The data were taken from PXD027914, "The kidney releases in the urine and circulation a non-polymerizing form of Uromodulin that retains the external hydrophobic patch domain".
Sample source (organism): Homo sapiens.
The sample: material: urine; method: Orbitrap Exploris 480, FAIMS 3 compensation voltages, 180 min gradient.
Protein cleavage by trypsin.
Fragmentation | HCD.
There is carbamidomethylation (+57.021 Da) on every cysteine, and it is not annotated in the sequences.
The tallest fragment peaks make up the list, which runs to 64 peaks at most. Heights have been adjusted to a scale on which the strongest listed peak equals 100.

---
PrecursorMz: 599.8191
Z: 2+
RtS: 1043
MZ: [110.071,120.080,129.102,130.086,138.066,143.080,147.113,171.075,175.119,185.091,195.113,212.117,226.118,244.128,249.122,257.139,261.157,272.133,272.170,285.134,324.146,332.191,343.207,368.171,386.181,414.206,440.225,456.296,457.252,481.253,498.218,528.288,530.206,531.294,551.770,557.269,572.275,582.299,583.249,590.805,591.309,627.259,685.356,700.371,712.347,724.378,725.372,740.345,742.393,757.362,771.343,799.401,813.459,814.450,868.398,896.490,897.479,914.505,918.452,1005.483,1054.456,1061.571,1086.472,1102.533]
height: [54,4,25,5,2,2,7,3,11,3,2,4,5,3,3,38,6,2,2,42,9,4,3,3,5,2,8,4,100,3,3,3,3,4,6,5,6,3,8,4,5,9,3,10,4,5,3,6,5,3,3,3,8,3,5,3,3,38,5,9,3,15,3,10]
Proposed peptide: HFTIKDPANR
ID confidence: very high, 99%
Modified residues: none
Calculated mass: 1197.6255 Da
Mass error: -1.5 ppm
Bonds covered: 7 of 9
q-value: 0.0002
Protein: Lysosomal alpha-glucosidase (GAA, P10253)
Specificity: one end was not made by the enzyme
Matched peaks:
| m/z | ion |
|---|---|
| 110.071 | immonium H |
| 120.080 | immonium F |
| 175.119 | y(1) |
| 244.128 | int KD |
| 249.122 | int FT |
| 257.139 | a(2) |
| 272.133 | y(2)-NH3 |
| 285.134 | b(2) |
| 368.171 | b(3)-H2O |
| 386.181 | b(3) |
| 440.225 | y(4)-NH3 |
| 457.252 | y(4) |
| 481.253 | b(4)-H2O |
| 531.294 | y(9)++ |
| 572.275 | y(5) |
| 590.805 | precursor-H2O++ |
| 591.309 | precursor-NH3++ |
| 700.371 | y(6) |
| 724.378 | b(6)-H2O |
| 725.372 | b(6)-NH3 |
| 742.393 | b(6) |
| 813.459 | y(7) |
| 896.490 | y(8)-H2O |
| 897.479 | y(8)-NH3 |
| 914.505 | y(8) |
| 1061.571 | y(9) |